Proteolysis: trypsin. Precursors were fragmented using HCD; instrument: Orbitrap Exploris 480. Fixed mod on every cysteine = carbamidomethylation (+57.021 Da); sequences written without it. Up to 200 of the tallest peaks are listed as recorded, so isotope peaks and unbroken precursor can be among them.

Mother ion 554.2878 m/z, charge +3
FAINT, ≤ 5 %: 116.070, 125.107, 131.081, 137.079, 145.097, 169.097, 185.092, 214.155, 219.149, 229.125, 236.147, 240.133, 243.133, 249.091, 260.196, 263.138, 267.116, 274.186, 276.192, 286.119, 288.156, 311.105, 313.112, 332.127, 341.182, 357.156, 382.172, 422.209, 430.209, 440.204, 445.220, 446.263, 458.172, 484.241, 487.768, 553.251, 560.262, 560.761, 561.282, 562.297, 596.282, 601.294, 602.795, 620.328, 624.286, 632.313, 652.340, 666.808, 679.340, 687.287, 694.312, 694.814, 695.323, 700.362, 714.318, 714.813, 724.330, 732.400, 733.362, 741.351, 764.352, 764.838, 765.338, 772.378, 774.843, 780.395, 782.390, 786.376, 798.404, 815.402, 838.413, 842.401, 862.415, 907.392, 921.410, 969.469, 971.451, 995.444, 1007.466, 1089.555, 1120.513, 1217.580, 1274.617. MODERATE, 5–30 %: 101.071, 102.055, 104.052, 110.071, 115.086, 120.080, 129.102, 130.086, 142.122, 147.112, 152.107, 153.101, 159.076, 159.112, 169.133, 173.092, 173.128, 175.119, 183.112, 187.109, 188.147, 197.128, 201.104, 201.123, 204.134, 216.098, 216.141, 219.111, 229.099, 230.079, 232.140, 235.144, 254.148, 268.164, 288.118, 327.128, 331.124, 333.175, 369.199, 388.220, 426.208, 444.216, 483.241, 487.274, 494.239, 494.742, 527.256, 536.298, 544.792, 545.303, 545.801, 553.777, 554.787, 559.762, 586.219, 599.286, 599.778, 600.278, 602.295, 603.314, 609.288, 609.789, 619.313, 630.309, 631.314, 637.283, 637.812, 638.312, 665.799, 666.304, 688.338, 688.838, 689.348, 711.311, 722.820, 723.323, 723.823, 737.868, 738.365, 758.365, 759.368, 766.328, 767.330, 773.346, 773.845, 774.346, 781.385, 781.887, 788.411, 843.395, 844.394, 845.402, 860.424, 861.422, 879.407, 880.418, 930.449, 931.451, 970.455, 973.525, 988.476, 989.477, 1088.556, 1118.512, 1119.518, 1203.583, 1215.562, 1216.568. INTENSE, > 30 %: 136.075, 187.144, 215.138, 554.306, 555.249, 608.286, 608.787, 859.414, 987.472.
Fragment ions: imm(Q) at 101.071, imm(E) at 102.055, y1-H2O at 129.102, y1-NH3 at 130.086, y1 at 147.112, a2 at 159.112, b2-H2O at 169.097, b2 at 187.109, y2 at 204.134, b3-H2O at 268.164, TAD internal at 288.118, SVT internal at 288.156, y3 at 333.175, y4 at 446.263, y9++ at 487.274, y5 at 561.282, b12-H2O++ at 599.286, b12-NH3++ at 599.778, b12-NH3++ 13C at 600.278, y11++ at 602.295, y11++ 13C at 602.795, b12++ at 608.286, b12++ 13C at 608.787, b12++ 13C2 at 609.288, b12++ 13C3 at 609.789, y12++ at 637.812, y12++ 13C at 638.312, y13-H2O++ at 679.340, y13++ at 688.338, y13++ 13C at 688.838, y14++ at 737.868, y14++ 13C at 738.365, y15-H2O++ at 772.378, y15++ at 781.385, y15++ 13C at 781.887, y15++ 13C2 at 782.390, y7 at 788.411, y9 at 973.525, y10 at 1088.556, y10 13C at 1089.555, y11 at 1203.583, y12 at 1274.617
Putative peptide: VSVTADDGKVQDIEGK (90%)
Modified residues: none; Elemental formula: C69H117N19O28; Bonds covered: 13 of 15; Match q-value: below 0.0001; Observed mass: 1659.842 Da